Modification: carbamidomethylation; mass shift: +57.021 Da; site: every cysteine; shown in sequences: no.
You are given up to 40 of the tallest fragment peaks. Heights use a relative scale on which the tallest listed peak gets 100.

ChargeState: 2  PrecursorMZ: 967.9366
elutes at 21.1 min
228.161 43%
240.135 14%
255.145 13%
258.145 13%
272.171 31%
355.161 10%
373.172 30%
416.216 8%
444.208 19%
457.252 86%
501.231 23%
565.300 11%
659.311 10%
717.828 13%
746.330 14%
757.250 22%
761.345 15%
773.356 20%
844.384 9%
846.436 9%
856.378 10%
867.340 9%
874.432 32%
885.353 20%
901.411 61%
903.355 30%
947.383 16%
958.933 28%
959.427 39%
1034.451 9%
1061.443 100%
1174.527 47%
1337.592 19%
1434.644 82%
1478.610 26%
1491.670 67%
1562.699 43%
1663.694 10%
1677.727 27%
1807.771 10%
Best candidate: KEDAGPYLCGANSDGQPR (prob. 99%)
Mods: only the fixed ones
Matched intensity: 84%
Bond coverage: 13 of 17
Protein's organism: Equus caballus
Observed mass: 1933.859 Da
Peak identities:
272.171 → y2 +PR
457.252 → y4 +GQ
659.311 → y6 +SD
773.356 → y7 +N
844.384 → y8 +A
901.411 → y9 +G
1061.443 → y10 +C
1174.527 → y11 +L
1337.592 → y12 +Y
1434.644 → y13 +P
717.828 → y13^2
1491.670 → y14 +G
746.330 → y14^2
1562.699 → y15 +A
1677.727 → y16 +D
258.145 → b2 +KE
373.172 → b3 +D
444.208 → b4 +A
501.231 → b5 +G
761.345 → b7 +PY
874.432 → b8 +L
1034.451 → b9 +C
1478.610 → b14
1663.694 → b16 +GQ
255.145 → y2-17
240.135 → b2-18
355.161 → b3-18
416.216 → a4
846.436 → a8
958.933 → prec-18^2
959.427 → prec-17^2

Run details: Sample: Equus caballus. The sample: material: spermatozoa (semen pellet). Peptides were generated by digestion with trypsin. Instrument used: Q Exactive HF. Fragmentation used: HCD.